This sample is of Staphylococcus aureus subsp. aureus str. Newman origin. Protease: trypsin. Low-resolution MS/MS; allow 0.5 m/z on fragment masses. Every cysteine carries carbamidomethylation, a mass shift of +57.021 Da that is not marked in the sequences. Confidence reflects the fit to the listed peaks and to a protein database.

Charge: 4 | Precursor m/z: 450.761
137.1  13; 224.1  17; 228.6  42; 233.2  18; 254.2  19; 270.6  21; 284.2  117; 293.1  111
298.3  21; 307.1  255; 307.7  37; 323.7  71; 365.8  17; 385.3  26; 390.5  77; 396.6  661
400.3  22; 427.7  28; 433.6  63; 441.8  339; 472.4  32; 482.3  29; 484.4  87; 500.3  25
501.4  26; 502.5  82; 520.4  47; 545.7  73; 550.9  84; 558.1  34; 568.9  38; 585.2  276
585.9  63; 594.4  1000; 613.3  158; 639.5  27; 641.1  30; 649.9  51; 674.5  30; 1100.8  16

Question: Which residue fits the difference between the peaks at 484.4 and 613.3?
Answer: A residue mass of 129.0, that of glutamate (E), matches the observed gap of 128.9.

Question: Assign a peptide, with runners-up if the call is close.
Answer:
1. SK[Label:13C(6)15N(2)]FIEPSVEEIK[Label:13C(6)15N(2)]LEK[Label:13C(6)15N(2)]	confident, 99%

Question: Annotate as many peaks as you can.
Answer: 137.1 = y1-18, 224.1 = b2, 284.2 = y2, 307.1 = b5^2+, 323.7 = y5^2+, 396.6 = y10^3+, 484.4 = b4, 502.5 = y8^2+, 545.7 = y9^2+, 568.9 = b10-18^2+, 585.2 = a5 or y10-18^2+, 594.4 = y10^2+, 613.3 = b5, 649.9 = y11-18^2+

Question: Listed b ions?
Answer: b2, b4 and b5.

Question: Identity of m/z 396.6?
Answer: For m/z 396.6, the assignment is y10^3+: the last 10 residues (PSVEEIKLEK), charge 3+.

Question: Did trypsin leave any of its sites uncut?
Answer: No.

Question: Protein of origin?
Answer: Phosphoribosylformylglycinamidine synthase subunit PurL (purL, A6QFS7), residues 2 to 16.